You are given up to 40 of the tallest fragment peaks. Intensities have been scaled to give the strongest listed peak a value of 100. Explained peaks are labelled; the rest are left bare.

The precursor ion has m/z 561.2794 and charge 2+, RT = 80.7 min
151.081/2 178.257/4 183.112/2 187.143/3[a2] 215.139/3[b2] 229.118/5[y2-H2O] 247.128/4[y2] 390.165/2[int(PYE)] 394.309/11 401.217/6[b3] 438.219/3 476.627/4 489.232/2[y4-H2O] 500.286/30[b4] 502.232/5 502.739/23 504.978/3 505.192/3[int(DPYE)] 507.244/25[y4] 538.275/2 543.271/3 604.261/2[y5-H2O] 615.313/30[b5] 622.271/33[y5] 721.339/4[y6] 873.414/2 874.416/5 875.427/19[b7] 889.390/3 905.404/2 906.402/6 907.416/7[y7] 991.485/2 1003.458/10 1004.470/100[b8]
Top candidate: TLWVDPYEV
How sure: 99%
Could also be: none
Elemental formula: C54H76N10O16; Calculated monoisotopic mass: 1120.5441 Da; Bond coverage: 6 of 8; Observed mass: 1120.544 Da

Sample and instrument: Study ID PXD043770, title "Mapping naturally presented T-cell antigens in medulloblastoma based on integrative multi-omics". The sample under study is from Homo sapiens. Conditions of this sample: material: brain tumor tissue; clinical group: medulloblastoma; extract: HLA class I immunoprecipitation (W6/32). Sample preparation did not include digestion with a protease. The fragmentation method was CID, and the measurements were made on Orbitrap Fusion Lumos.